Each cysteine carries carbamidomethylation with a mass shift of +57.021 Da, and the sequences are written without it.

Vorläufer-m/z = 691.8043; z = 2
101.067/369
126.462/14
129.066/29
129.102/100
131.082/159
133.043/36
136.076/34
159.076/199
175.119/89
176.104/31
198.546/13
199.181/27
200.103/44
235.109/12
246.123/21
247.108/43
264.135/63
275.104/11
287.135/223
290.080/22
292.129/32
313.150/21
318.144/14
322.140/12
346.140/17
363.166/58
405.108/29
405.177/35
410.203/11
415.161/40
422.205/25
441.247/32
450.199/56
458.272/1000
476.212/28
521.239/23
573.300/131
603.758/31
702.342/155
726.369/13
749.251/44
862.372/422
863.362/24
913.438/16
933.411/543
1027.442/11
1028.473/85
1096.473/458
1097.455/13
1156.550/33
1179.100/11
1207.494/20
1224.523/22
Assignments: 175.12 (y1 +R), 458.27 (y4 +PSV), 573.30 (y5 +D), 702.34 (y6 +E), 862.37 (y7 +C), 933.41 (y8 +A), 1096.47 (y9 +Y), 1224.52 (y10 +Q), 159.08 (b2 +SA), 287.14 (b3 +Q), 450.20 (b4 +Y), 521.24 (b5 +A), 441.25 (y4-NH3), 603.76 (y10-H2O(2+)), 131.08 (a2), 422.21 (a4), 200.10 (internal-AQ), 235.11 (internal-YA), 264.14 (internal-QY-CO), 290.08 (internal-CE), 292.13 (internal-QY), 363.17 (internal-AQY), 405.11 (internal-CED), 133.04 (imm C(cam)), 136.08 (imm Y)
Peptide matches: {"SAQYACEDPSVR": "high"}
Modifications: only the fixed ones; Monoisotopic mass: 1381.5932 Da; Mass error: +0.6 ppm; Backbone bonds with an ion: 8 of 11; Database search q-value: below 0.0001; From protein: AA1-like domain-containing protein (SMACR_04579, A0A8S9A4B2); Position in protein: 102-113; Order taken from the database: S1-A2, P9-V11

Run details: Taxon: Sordaria macrospora. Protease used: trypsin.